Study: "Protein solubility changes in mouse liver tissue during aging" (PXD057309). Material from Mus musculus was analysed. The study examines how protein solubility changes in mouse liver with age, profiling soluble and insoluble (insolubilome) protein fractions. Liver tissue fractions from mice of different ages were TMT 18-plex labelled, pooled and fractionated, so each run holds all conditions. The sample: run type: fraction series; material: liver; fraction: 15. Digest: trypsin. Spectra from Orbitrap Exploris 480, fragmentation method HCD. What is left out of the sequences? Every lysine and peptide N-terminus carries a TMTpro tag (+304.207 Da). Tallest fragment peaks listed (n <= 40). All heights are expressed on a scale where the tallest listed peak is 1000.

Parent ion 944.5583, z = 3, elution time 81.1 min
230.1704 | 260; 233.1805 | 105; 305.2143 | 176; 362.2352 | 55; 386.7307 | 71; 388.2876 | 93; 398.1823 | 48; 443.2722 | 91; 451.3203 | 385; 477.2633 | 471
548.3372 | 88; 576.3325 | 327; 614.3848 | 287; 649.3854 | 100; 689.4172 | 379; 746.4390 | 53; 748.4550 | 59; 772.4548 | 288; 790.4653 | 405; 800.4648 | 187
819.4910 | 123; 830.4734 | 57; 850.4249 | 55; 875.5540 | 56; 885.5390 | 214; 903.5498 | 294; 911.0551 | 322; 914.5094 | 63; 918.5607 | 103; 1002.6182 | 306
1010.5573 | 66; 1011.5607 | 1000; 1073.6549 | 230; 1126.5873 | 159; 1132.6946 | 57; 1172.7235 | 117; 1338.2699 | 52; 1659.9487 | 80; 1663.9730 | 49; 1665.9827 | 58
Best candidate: GDVLTIVAVTKDPNWYK
P(correct): 0.99
PTMs: only the fixed ones; Theoretical neutral mass: 2830.6415 Da; Precursor mass error: +4.1 ppm; Matched intensity: 84%; Cleavages seen: 15 of 16; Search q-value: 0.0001; Protein: Tyrosine-protein kinase CSK (Csk, P41241); Precursor neutral mass: 2830.653 Da; Order taken from the database: T10-K11
Peak assignments: 305.2143 [whole tag]; 362.2352 [b1]; 398.1823 [int. PNW]; 451.3203 [y1]; 477.2633 [b2]; 548.3372 [a3]; 576.3325 [b3]; 614.3848 [y2]; 649.3854 [int. TKD]; 689.4172 [b4]; 746.4390 [int. TKDP]; 748.4550 [int. VTKD]; 772.4548 [b5-H2O]; 790.4653 [b5]; 800.4648 [y3]; 830.4734 [y8++]; 875.5540 [a6]; 885.5390 [b6-H2O]; 903.5498 [b6]; 911.0551 [b12++]; 914.5094 [y4]; 1002.6182 [b7]; 1011.5607 [y5]; 1073.6549 [b8]; 1126.5873 [y6]; 1172.7235 [b9]; 1659.9487 [y8]